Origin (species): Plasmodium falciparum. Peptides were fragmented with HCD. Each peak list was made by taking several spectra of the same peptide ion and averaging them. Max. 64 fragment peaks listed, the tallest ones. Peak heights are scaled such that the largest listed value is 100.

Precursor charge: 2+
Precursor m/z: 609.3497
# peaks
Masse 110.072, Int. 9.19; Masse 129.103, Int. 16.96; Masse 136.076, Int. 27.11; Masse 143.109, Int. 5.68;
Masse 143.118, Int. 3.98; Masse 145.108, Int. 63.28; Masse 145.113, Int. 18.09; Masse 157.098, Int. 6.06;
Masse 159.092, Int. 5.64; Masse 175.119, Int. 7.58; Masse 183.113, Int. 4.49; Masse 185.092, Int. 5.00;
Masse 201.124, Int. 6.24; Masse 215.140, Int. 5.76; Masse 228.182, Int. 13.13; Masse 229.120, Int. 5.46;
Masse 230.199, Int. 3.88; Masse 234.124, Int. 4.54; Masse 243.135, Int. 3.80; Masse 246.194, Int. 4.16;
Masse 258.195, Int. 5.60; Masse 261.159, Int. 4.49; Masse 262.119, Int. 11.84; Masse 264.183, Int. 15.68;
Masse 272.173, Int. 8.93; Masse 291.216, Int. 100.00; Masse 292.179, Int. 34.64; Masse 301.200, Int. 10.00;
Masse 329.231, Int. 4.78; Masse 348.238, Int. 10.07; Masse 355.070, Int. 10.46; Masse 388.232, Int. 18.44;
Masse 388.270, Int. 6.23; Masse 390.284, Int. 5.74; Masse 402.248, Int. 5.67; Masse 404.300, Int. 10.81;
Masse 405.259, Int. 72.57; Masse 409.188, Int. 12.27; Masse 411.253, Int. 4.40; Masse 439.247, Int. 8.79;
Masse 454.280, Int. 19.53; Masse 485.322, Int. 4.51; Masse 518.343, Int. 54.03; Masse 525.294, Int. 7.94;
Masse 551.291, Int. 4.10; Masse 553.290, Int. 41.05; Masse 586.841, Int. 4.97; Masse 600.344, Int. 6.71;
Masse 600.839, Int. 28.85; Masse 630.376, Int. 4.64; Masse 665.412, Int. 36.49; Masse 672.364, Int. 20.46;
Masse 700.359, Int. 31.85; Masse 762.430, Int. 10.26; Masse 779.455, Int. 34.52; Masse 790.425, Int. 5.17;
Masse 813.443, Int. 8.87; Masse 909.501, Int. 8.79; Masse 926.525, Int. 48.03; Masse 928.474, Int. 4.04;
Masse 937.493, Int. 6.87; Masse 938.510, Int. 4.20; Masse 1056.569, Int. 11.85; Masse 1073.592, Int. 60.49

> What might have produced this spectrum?
1. [iTRAQ4plex]-FFNFLNK[iTRAQ4plex] - 99%

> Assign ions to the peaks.
145.11 tag ion; 234.12 internal FN-CO; 261.16 internal FL; 262.12 internal FN; 264.18 a_1; 291.22 y_1; 292.18 b_1; 388.23 y_2-NH3; 405.26 y_2; 409.19 internal FNF; 411.25 a_2; 439.25 b_2; 518.34 y_3; 525.29 a_3; 553.29 b_3; 600.34 precursor-H2O++; 600.84 precursor-NH3++; 665.41 y_4; 672.36 a_4; 700.36 b_4; 762.43 y_5-NH3; 779.46 y_5; 813.44 b_5; 926.53 y_6